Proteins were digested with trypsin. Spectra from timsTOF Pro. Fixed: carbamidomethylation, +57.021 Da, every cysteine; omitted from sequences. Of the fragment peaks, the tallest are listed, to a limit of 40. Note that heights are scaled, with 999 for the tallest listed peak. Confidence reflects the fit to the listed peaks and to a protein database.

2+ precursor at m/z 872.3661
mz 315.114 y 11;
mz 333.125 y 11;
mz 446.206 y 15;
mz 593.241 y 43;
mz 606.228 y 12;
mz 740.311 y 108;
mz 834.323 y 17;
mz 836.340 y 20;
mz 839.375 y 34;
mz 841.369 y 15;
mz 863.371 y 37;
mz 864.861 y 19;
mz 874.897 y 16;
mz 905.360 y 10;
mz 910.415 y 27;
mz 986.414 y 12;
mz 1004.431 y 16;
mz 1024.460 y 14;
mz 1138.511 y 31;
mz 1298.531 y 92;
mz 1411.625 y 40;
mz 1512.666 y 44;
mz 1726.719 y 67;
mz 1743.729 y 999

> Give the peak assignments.
b3-18 (315.11); b3 (333.13); b4 (446.21); y5 (593.24); y6 (740.31); b7 (834.32); y7 (839.38); precursor-18(2+) (863.37); b8 (905.36); y8 (910.42); b9-18 (986.41); b9 (1004.43); y9 (1024.46); y10 (1138.51); y11 (1298.53); y12 (1411.63); y13 (1512.67); precursor (1743.73)

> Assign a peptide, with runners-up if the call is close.
CATLCNNAVFDEDSK (99%)

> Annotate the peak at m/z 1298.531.
m/z 1298.531 is labelled y11, which refers to the last 11 residues (CNNAVFDEDSK), charge 1+.